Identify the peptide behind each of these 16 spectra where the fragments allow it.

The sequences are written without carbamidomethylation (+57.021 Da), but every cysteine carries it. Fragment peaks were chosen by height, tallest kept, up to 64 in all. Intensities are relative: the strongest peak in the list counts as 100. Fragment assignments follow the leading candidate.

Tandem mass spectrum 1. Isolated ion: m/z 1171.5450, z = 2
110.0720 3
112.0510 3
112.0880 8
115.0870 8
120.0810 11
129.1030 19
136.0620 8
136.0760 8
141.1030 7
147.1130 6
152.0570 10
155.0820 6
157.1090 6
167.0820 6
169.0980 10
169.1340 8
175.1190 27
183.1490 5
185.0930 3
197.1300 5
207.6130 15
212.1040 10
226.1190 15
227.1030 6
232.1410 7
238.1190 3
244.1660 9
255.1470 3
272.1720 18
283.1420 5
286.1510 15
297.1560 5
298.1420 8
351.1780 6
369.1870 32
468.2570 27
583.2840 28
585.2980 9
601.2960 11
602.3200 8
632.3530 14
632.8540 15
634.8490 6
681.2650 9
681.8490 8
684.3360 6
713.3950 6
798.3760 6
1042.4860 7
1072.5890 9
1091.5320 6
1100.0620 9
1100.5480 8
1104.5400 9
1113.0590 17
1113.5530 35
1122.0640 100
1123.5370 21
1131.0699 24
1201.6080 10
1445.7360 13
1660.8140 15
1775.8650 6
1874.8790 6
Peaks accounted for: 175.1190 y1 +R; 232.1410 y2 +G; 602.3200 y6; 1201.6080 y13; 1445.7360 y15 +PF; 1660.8140 y17 +TN; 1775.8650 y18 +D; 286.1510 b2 +RE; 681.2650 b5 +T[+79.9663]VD; 157.1090 y1-H2O; 585.2980 y6-NH3; 369.1870 b3-H3PO4; 468.2570 b4-H3PO4; 583.2840 b5-H3PO4; 684.3360 b6-H3PO4; 798.3760 b7-H3PO4; 1042.4860 b9-H3PO4; 1122.0640 parent-H3PO4^2; 167.0820 internal PS-H2O; 185.0930 internal PS; 212.1040 internal NP; 112.0880 imm R-NH3; 120.0810 imm F
Proposed peptide: RET[+79.9663]VDTNPFPSSAVASPTTAGR picked at isotope +1
Conf.: 0.90
Modified residues: phosphorylation on T3
Calculated mass: 2340.0747 Da
Explained intensity: 48%
Organism: Neurospora crassa

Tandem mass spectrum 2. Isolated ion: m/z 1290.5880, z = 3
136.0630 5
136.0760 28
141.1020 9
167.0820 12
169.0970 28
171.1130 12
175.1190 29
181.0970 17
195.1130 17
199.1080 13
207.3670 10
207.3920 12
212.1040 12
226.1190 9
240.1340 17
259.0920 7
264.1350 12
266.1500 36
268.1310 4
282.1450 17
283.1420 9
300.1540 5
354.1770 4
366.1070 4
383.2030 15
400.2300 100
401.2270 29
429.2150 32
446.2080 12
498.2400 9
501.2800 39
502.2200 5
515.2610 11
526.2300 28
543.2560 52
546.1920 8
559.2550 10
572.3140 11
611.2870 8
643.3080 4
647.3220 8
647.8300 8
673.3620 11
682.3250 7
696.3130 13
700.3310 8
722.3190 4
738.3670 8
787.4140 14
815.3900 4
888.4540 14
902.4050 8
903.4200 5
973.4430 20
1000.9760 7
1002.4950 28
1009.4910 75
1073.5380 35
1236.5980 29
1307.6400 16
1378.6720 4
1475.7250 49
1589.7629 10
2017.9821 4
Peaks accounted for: 175.1190 y1 +R; 400.2300 y3 +PQ; 501.2800 y4 +T; 572.3140 y5 +A; 673.3620 y6 +T; 787.4140 y7 +N; 888.4540 y8 +T; 1002.4950 y9 +N; 1073.5380 y10 +A; 1236.5980 y11 +Y; 1307.6400 y12 +A; 1378.6720 y13 +A; 1475.7250 y14 +P; 738.3670 y14^2; 1589.7629 y15 +N; 2017.9821 y19; 1009.4910 y19^2; 383.2030 y3-NH3; 1000.9760 y19-NH3^2; 559.2550 b6-H3PO4; 264.1350 a3; 141.1020 internal AP-CO; 169.0970 internal AP; 171.1130 internal PT-CO; 181.0970 internal PT-H2O; 195.1130 internal PP; 199.1080 internal PT; 212.1040 internal NP; 226.1190 internal PQ; 240.1340 internal PAA; 266.1500 internal PPA; 282.1450 internal TPT-H2O; 283.1420 internal NPA; 300.1540 internal TPT; 354.1770 internal NPAA; 366.1070 internal PTS[+79.9663]; 429.2150 internal PPAY; 543.2560 internal PPAYN; 136.0760 imm Y
Proposed peptide: YGAPTS[+79.9663]PTYAPTPTTYTPPAYNPAAYANTNTATPQR picked at isotope +2
Conf.: 0.45
Other contenders: YGAPTSPTYAPT[+79.9663]PTTYTPPAYNPAAYANTNTATPQR picked at isotope +2 (0.15); YGAPT[+79.9663]SPTYAPTPTTYTPPAYNPAAYANTNTATPQR picked at isotope +2 (0.10); YGAPTSPT[+79.9663]YAPTPTTYTPPAYNPAAYANTNTATPQR picked at isotope +2 (0.05)
The site of the modification is ambiguous.

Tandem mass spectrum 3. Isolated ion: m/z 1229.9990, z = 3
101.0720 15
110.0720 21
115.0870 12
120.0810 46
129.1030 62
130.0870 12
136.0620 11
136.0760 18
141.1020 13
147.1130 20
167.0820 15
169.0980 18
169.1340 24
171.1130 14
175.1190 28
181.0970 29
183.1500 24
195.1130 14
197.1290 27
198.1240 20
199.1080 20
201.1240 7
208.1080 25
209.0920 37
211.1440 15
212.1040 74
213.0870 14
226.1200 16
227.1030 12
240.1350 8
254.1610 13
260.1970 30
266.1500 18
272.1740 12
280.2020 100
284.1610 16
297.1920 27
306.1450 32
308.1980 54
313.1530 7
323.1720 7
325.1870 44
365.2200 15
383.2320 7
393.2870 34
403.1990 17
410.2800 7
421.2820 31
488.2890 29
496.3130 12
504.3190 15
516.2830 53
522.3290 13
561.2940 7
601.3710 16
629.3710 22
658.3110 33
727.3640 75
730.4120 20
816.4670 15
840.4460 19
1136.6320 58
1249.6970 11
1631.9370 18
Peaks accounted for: 147.1130 y1 +K; 260.1970 y2 +L; 561.2940 y5 +EGD; 226.1200 b2 +QP; 323.1720 b3 +P; 129.1030 y1-H2O; 130.0870 y1-NH3; 727.3640 y7-H3PO4; 840.4460 y8-H3PO4; 1136.6320 y11-H3PO4; 1631.9370 y16-H3PO4; 208.1080 b2-H2O; 209.0920 b2-NH3; 306.1450 b3-NH3; 403.1990 b4-NH3; 516.2830 b5-NH3; 629.3710 b6-NH3; 730.4120 b7-NH3; 816.4670 b8-H2O; 101.0720 a1; 198.1240 a2; 266.1500 internal PVS-H2O; 284.1610 internal PVS; 297.1920 internal PAK; 308.1980 internal PPL; 313.1530 internal TPN; 325.1870 internal PNL; 383.2320 internal PVSV; 410.2800 internal LPAK; 421.2820 internal PPLI; 496.3130 internal PVSVL; 522.3290 internal PPLIT
Proposed peptide: QPPPLITSLQSAGLETPNLPVSVLPAKLPS[+79.9663]EGDLK picked at isotope +1
Conf.: 0.85
Modified residues: phosphorylation on S30
Calculated mass: 3685.9583 Da
Explained intensity: 53%
Organism: Neurospora crassa

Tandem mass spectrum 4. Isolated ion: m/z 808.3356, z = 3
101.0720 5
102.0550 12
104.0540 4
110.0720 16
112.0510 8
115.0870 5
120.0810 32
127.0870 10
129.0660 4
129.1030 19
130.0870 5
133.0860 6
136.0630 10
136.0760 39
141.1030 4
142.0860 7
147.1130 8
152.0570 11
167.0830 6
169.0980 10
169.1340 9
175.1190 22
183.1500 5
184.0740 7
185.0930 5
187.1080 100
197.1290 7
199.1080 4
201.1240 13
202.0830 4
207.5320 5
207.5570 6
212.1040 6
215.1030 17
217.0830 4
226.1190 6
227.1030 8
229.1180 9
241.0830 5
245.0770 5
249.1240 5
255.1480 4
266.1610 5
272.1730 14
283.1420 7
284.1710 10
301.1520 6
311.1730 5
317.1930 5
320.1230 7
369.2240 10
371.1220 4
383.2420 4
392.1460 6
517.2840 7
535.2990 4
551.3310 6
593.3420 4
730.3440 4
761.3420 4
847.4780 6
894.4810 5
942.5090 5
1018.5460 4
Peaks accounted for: 147.1130 y1 +K; 284.1710 y2 +H; 383.2420 y3 +V; 215.1030 b2 +DV; 129.1030 y1-H2O; 130.0870 y1-NH3; 266.1610 y2-H2O; 551.3310 y5-H3PO4; 187.1080 a2; 392.1460 internal FED; 102.0550 imm E; 110.0720 imm H; 120.0810 imm F
Proposed peptide: DVGDDTFEDLTGNGS[+79.9663]AVS[+79.9663]VVHK picked at isotope +1
Conf.: 0.35
Other contenders: DVGDDTFEDLT[+79.9663]GNGSAVS[+79.9663]VVHK picked at isotope +1 (0.15)
The site of the modification is ambiguous.

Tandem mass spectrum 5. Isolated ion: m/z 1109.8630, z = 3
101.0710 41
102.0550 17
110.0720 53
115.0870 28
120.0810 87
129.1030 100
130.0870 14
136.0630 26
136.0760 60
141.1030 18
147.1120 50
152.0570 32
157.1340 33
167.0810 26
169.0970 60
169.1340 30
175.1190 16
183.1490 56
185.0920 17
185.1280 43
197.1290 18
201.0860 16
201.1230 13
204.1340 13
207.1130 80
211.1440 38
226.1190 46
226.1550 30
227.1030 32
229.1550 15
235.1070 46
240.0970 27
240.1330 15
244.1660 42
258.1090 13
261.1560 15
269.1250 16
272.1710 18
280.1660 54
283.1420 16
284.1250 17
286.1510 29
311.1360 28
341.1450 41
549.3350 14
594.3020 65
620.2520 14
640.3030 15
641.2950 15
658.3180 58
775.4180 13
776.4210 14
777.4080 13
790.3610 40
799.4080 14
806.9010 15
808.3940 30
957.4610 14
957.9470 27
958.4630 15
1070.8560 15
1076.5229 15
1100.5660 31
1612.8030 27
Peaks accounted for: 147.1120 y1 +K; 244.1660 y2 +P; 775.4180 y7; 1100.5660 y10 +PID; 1612.8030 y15; 806.9010 y15^2; 286.1510 b2 +ER; 129.1030 y1-H2O; 130.0870 y1-NH3; 226.1550 y2-H2O; 269.1250 b2-NH3; 594.3020 b5-H3PO4; 808.3940 b15-H3PO4^2; 102.0550 a1; 1076.5229 parent-H3PO4^3; 284.1250 internal PGE; 101.0710 imm Q; 110.0720 imm H; 776.4210 y7 iso1
Proposed peptide: ERPQT[+79.9663]PVQSVSEGHTPGEQTPIDELTTSPK picked at isotope +2
Conf.: 0.50

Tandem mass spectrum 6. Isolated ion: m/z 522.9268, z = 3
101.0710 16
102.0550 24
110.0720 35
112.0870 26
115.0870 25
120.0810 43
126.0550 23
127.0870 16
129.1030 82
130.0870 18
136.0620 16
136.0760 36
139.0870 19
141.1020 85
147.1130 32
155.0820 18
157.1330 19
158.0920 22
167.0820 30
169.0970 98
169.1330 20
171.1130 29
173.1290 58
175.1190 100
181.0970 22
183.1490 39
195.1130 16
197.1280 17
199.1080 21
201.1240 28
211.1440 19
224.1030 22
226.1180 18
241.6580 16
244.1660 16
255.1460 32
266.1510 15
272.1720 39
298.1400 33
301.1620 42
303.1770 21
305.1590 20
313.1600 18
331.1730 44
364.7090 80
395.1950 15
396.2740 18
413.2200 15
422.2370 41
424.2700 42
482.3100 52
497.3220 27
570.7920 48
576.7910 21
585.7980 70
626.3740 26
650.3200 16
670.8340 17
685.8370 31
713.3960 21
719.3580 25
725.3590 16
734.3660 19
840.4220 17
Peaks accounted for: 175.1190 y1 +R; 272.1720 y2 +P; 482.3100 y4 +PL; 241.6580 y4^2; 713.3960 y7 +SGS; 195.1130 b2 +PP; 422.2370 b4 +VQ; 158.0920 y1-NH3; 255.1460 y2-NH3; 101.0710 imm Q; 112.0870 imm R-NH3
Proposed peptide: PPVQPAS[+79.9663]PSGSPLPR
Conf.: 0.95
Modified residues: phosphorylation on S7
Calculated mass: 1565.7603 Da
Error: -1.1 ppm
Explained intensity: 19%
Organism: Neurospora crassa

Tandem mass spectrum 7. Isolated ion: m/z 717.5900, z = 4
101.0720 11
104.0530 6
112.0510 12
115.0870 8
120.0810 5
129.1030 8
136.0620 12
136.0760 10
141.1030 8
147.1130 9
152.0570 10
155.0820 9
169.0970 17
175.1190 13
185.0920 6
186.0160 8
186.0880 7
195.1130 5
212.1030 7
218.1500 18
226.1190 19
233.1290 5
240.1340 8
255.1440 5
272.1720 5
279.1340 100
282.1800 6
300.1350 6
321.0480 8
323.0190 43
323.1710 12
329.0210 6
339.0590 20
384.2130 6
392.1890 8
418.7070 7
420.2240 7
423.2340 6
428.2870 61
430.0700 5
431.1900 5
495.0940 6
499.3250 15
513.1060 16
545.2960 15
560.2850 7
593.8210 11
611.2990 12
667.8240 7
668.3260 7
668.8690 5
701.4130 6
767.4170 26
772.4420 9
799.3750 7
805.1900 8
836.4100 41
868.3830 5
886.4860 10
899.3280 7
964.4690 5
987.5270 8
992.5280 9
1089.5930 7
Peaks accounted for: 175.1190 y1 +R; 272.1720 y2 +P; 767.4170 y7; 384.2130 y7^2; 992.5280 y9 +PQ; 545.2960 y10^2 +P; 593.8210 y11^2 +P; 899.3280 b7; 255.1440 y2-NH3; 233.1290 a2; 101.0720 imm Q; 136.0760 imm Y
Proposed peptide: YPPSPNY[+79.9663]PYGPGAPAAPPPQPQQAAPR picked at isotope +1
Conf.: 0.55
Other contenders: YPPS[+79.9663]PNYPYGPGAPAAPPPQPQQAAPR picked at isotope +1 (0.15); YPPSPNYPY[+79.9663]GPGAPAAPPPQPQQAAPR picked at isotope +1 (0.10)
The site of the modification is ambiguous.
Organism: Neurospora crassa

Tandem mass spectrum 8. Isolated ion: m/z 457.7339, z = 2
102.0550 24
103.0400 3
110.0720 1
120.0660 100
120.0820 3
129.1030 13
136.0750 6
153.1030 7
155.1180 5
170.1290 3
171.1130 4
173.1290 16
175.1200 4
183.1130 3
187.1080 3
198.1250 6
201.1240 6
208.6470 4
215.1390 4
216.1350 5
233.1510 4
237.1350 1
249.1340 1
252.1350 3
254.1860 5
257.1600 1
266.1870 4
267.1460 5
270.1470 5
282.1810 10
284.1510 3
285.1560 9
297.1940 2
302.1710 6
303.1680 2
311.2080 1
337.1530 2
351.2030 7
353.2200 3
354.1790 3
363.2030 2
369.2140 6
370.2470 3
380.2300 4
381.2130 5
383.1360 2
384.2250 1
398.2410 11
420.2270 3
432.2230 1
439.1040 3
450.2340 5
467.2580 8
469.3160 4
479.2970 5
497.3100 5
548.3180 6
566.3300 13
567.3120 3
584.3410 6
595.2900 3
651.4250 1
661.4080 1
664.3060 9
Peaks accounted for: 120.0660 y1 +T; 233.1510 y2 +I; 216.1350 b2 +KS; 383.1360 b3 +S[+79.9663]; 595.2900 b5 +IV; 102.0550 y1-H2O; 215.1390 y2-H2O; 302.1710 y3-H2O; 198.1250 b2-H2O; 285.1560 b3-H3PO4; 398.2410 b4-H3PO4; 497.3100 b5-H3PO4; 584.3410 b6-H3PO4; 664.3060 b6-H2O; 173.1290 internal SI-CO; 183.1130 internal SI-H2O; 187.1080 internal VS; 201.1240 internal SI
Proposed peptide: KSS[+79.9663]IVSIT
Conf.: 0.75
Other contenders: KS[+79.9663]SIVSIT (0.20)
The site of the modification is ambiguous.
Organism: Neurospora crassa

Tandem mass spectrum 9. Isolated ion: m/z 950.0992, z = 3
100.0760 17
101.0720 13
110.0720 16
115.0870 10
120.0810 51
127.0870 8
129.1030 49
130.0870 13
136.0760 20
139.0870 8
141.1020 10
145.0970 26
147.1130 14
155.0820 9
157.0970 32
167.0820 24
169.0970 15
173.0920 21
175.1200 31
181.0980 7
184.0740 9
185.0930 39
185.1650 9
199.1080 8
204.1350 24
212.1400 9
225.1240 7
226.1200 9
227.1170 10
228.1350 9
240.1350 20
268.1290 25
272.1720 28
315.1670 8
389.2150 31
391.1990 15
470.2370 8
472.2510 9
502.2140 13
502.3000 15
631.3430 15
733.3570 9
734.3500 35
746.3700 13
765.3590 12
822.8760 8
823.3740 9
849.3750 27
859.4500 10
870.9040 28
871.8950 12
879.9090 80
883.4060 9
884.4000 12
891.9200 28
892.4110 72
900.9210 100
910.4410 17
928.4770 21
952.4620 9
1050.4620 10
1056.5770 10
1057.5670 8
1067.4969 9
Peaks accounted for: 147.1130 y1 +K; 204.1350 y2 +G; 389.2150 y4 +GQ; 502.3000 y5 +L; 631.3430 y6 +E; 746.3700 y7 +D; 859.4500 y8 +I; 892.4110 y24^3; 173.0920 b2 +AT; 129.1030 y1-H2O; 130.0870 y1-NH3; 315.1670 y3-NH3; 928.4770 y9-H3PO4; 1056.5770 y10-H3PO4; 155.0820 b2-H2O; 145.0970 a2; 502.2140 internal PSTTD; 101.0720 imm Q; 120.0810 imm F
Proposed peptide: ATPSTTDSADDFELLEKS[+79.9663]IDELGQGK picked at isotope +1
Conf.: 0.85
Modified residues: phosphorylation on S18
Calculated mass: 2846.2747 Da
Explained intensity: 34%
Organism: Neurospora crassa

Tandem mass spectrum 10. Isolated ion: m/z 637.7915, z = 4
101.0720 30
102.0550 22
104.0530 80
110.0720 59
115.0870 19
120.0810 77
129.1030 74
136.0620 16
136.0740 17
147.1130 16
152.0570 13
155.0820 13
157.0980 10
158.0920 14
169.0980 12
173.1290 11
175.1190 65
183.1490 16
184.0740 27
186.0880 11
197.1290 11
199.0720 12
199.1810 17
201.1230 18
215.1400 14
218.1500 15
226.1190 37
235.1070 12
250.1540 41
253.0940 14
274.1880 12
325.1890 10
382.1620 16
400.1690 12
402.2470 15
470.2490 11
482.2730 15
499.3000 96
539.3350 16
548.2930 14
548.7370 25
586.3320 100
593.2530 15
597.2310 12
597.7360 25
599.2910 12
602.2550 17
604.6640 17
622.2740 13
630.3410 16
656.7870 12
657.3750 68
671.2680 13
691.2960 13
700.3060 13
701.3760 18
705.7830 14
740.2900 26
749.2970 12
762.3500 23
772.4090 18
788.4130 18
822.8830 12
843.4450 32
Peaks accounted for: 175.1190 y1 +R; 274.1880 y2 +V; 402.2470 y3 +Q; 499.3000 y4 +P; 250.1540 y4^2; 586.3320 y5 +S; 657.3750 y6 +A; 788.4130 y7 +M; 186.0880 b2 +QG; 548.7370 b10^2; 482.2730 y4-NH3; 597.7360 b11-NH3^2; 671.2680 b12-NH3^2; 101.0720 a1; 158.0920 a2; 173.1290 internal SL-CO; 197.1290 internal TL-H2O; 201.1230 internal SL; 215.1400 internal TL; 226.1190 internal PQ; 235.1070 internal FS; 253.0940 internal HD; 325.1890 internal PQV; 104.0530 imm M; 110.0720 imm H; 120.0810 imm F
Proposed peptide: QGS[+79.9663]PHSATLHDFSSLNMASPQVR picked at isotope +1
Conf.: 0.45
Other contenders: QGSPHS[+79.9663]ATLHDFSSLNMASPQVR picked at isotope +1 (0.25); QGSPHSAT[+79.9663]LHDFSSLNMASPQVR picked at isotope +1 (0.10)
The site of the modification is ambiguous.

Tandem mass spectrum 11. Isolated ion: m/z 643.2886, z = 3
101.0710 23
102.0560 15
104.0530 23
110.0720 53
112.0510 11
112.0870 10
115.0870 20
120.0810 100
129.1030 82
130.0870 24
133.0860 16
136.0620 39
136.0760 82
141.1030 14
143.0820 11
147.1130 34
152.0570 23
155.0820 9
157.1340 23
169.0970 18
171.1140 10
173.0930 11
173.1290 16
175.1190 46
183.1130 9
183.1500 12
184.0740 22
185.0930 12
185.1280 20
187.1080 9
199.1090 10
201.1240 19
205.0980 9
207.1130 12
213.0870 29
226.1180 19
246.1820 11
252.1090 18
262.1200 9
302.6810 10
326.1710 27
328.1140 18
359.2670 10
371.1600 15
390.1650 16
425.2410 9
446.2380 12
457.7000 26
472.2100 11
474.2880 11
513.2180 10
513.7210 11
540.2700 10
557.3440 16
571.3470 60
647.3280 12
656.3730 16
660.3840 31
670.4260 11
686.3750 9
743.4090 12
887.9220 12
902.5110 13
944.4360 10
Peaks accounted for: 147.1130 y1 +K; 246.1820 y2 +V; 359.2670 y3 +L; 474.2880 y4 +D; 571.3470 y5 +P; 686.3750 y6 +D; 252.1090 b2 +HN; 129.1030 y1-H2O; 130.0870 y1-NH3; 371.1600 b3-H2O; 472.2100 b4-H2O; 390.1650 b7-H3PO4^2; 326.1710 internal PDL; 328.1140 internal DPD; 425.2410 internal PDLV; 110.0720 imm H; 136.0760 imm Y
Proposed peptide: HNHTYGS[+79.9663]YTVDPDLVK picked at isotope +2
Conf.: 0.40
Other contenders: HNHT[+79.9663]YGSYTVDPDLVK picked at isotope +2 (0.25); HNHTYGSY[+79.9663]TVDPDLVK picked at isotope +2 (0.20); HNHTY[+79.9663]GSYTVDPDLVK picked at isotope +2 (0.05)
The site of the modification is ambiguous.
Organism: Neurospora crassa

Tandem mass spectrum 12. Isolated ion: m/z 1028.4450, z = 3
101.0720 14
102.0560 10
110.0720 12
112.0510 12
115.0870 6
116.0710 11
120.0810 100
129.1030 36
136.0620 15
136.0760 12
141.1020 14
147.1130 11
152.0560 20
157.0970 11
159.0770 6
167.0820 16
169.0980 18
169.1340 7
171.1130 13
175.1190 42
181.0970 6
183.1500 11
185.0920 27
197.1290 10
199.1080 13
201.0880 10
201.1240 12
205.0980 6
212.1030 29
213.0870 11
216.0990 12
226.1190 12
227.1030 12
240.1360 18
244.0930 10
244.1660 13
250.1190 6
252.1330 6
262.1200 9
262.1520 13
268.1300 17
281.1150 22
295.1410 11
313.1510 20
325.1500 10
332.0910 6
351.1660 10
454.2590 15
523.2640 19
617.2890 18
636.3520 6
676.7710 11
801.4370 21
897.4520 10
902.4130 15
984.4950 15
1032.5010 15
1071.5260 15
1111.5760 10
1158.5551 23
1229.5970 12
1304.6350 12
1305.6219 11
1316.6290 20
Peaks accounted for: 175.1190 y1 +R; 262.1520 y2 +S; 523.2640 y4 +NF; 636.3520 y5 +I; 984.4950 y8 +SNF; 1071.5260 y9 +S; 1158.5551 y10 +S; 1229.5970 y11 +A; 1316.6290 y12 +S; 332.0910 b3-H3PO4; 102.0560 imm E; 120.0810 imm F
Proposed peptide: M[+15.9949]DS[+79.9663]FNTIGFAEPSTTASASSSNFINFSR picked at isotope +1
Conf.: 0.40
Other contenders: M[+15.9949]DSFNT[+79.9663]IGFAEPSTTASASSSNFINFSR picked at isotope +1 (0.25); M[+15.9949]DSFNTIGFAEPS[+79.9663]TTASASSSNFINFSR picked at isotope +1 (0.10); M[+15.9949]DSFNTIGFAEPSTT[+79.9663]ASASSSNFINFSR picked at isotope +1 (0.05)
The site of the modification is ambiguous.

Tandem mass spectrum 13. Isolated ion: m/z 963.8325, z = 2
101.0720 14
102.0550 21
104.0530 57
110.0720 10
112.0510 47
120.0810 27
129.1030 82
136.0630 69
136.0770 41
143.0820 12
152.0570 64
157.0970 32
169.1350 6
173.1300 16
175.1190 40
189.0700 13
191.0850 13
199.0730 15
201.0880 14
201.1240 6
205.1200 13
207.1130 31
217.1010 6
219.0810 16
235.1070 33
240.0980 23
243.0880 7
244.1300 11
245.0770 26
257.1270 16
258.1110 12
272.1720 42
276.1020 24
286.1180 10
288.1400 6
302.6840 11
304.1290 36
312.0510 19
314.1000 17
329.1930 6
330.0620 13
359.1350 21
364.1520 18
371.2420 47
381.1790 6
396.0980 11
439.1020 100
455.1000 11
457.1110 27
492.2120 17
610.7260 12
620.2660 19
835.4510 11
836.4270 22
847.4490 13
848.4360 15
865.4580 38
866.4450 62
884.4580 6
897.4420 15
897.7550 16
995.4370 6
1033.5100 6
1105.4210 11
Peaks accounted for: 205.1200 y2 +VS; 235.1070 b2 +YA; 364.1520 b3 +E; 492.2120 b4 +Q; 620.2660 b5 +Q; 244.1300 y3-H2O; 217.1010 b2-H2O; 1105.4210 b10-H2O; 207.1130 a2; 101.0720 imm Q; 102.0550 imm E; 104.0530 imm M; 136.0770 imm Y
Proposed peptide: YAEQQGSDDEDES[+79.9663]MGVS
Conf.: 0.45
Other contenders: YAEQQGS[+79.9663]DDEDESMGVS (0.40)
The site of the modification is ambiguous.
Organism: Neurospora crassa

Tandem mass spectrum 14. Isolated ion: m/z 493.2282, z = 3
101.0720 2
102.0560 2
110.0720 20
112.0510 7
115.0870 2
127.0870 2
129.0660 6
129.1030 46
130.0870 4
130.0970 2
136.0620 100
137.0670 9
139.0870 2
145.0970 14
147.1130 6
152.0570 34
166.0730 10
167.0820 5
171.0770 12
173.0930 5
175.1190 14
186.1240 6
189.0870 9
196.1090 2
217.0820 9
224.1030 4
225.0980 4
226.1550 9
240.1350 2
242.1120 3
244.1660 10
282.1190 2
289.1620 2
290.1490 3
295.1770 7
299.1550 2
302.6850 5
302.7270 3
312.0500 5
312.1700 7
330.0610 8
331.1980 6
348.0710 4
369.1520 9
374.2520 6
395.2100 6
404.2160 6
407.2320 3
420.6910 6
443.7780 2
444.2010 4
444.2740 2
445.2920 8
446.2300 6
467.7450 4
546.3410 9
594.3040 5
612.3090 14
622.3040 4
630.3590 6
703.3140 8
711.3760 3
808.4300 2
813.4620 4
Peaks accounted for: 147.1130 y1 +K; 244.1660 y2 +P; 331.1980 y3 +S; 612.3090 y6 +GSH; 711.3760 y7 +V; 808.4300 y8 +P; 217.0820 b2 +TD; 129.1030 y1-H2O; 130.0870 y1-NH3; 226.1550 y2-H2O; 594.3040 y6-H2O; 189.0870 a2; 110.0720 imm H
Proposed peptide: TDGKTS[+79.9663]PVGSHSPK
Conf.: 0.75
Other contenders: TDGKT[+79.9663]SPVGSHSPK (0.15)
The site of the modification is ambiguous.
Organism: Neurospora crassa

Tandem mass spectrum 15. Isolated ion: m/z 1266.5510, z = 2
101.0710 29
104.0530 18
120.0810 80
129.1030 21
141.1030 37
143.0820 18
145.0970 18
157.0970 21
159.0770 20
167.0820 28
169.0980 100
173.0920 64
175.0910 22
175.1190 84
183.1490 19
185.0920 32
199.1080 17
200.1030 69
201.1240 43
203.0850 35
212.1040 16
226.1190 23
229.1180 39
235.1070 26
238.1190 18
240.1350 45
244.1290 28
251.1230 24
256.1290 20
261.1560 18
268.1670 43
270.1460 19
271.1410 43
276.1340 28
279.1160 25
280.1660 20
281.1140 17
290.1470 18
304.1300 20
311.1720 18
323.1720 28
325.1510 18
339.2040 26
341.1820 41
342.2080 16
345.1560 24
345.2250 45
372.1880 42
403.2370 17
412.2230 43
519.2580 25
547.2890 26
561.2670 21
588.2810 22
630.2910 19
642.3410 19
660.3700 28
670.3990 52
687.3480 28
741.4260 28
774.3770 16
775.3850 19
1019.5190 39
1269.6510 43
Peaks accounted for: 173.0920 b2 +TA; 244.1290 b3 +A; 372.1880 b4 +Q; 519.2580 b5 +F; 159.0770 y2-H3PO4; 226.1190 b3-H2O; 588.2810 b6-H2O; 687.3480 b7-H2O; 774.3770 b8-H2O; 145.0970 a2; 101.0710 imm Q; 104.0530 imm M; 120.0810 imm F
Proposed peptide: TAAQFSVSPSTFQSPISSSSFMAS[+79.9663]
Conf.: 0.20
Other contenders: TAAQFSVSPSTFQS[+79.9663]PISSSSFMAS (0.05)
The site of the modification is ambiguous.

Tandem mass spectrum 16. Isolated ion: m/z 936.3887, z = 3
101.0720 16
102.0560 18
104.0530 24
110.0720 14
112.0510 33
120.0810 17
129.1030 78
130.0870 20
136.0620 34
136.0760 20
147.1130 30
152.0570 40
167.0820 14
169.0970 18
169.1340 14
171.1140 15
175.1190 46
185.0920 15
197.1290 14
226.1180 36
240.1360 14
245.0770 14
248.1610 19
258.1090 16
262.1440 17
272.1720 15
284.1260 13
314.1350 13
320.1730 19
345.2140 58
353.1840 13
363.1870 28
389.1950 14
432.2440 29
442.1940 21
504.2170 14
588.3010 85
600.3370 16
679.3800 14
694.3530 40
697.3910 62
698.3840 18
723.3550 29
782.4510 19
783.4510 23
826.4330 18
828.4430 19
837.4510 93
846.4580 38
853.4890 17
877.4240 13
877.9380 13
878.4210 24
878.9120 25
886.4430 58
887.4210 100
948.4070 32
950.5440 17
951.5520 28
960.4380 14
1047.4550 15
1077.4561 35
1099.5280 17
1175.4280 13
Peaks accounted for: 147.1130 y1 +K; 262.1440 y2 +D; 363.1870 y3 +T; 588.3010 y5 +PQ; 960.4380 y8 +DEQ; 1047.4550 y9 +S; 284.1260 b5^2; 129.1030 y1-H2O; 130.0870 y1-NH3; 101.0720 imm Q; 102.0560 imm E; 104.0530 imm M
Proposed peptide: S[+79.9663]KTAVSEDEDVEMADASDEQPQTDK picked at isotope +2
Conf.: 0.55
Other contenders: SKTAVS[+79.9663]EDEDVEMADASDEQPQTDK picked at isotope +2 (0.05)
The site of the modification is ambiguous.

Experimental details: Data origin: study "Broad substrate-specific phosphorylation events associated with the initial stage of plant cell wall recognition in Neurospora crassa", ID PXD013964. Organism: Neurospora crassa. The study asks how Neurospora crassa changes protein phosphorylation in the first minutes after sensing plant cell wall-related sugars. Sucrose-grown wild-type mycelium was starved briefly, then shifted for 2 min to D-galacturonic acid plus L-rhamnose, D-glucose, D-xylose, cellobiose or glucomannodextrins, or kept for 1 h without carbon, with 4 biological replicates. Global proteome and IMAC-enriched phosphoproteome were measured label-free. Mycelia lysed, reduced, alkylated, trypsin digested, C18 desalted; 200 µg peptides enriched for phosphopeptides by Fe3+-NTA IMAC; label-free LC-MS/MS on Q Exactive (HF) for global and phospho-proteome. Digestion: trypsin.